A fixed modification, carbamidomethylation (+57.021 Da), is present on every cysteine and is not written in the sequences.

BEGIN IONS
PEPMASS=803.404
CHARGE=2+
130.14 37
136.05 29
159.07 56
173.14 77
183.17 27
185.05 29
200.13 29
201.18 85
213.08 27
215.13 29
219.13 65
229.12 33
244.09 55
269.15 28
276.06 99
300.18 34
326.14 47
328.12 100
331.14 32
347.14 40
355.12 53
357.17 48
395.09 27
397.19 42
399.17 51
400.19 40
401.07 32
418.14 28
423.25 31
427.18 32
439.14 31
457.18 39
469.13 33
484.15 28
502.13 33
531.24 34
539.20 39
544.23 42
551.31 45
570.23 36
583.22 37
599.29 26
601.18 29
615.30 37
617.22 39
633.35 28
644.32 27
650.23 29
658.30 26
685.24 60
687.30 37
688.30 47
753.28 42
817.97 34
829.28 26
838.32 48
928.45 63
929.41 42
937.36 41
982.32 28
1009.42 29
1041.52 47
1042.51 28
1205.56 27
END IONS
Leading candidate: VDLVEENEIFQASI
Posterior probability: 0.99
Alternatives: none
Modified residues: none
Elemental formula: C71H112N16O26
Calculated monoisotopic mass: 1604.7934 Da
Matched intensity: 20%
Cleavages seen: 8 of 13
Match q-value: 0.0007
Protein match: UDP-N-acetylglucosamine 1-carboxyvinyltransferase (murA, Q10ZM1)
Measured neutral mass: 1604.793 Da
Order not fixed by the main ion series: V1-D2, N7-E8, Q11-A12, S13-I14
Matched peaks: b3 = 328.12 | y2 = 219.13 | b8 = 928.45 | b6 = 685.24 | b9 = 1041.52 | b8 isotope = 929.41 | a3 = 300.18 | b4 = 427.18 | b2 = 215.13 | y4 = 418.14 | b9 isotope = 1042.51

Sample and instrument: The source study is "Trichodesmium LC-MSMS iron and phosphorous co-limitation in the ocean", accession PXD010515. The specimen is from Trichodesmium erythraeum IMS101. Sample details: strain: IMS101. The protein sample was treated with trypsin for digestion. Acquired on Orbitrap Fusion. Fragment m/z values are accurate only to about 0.5.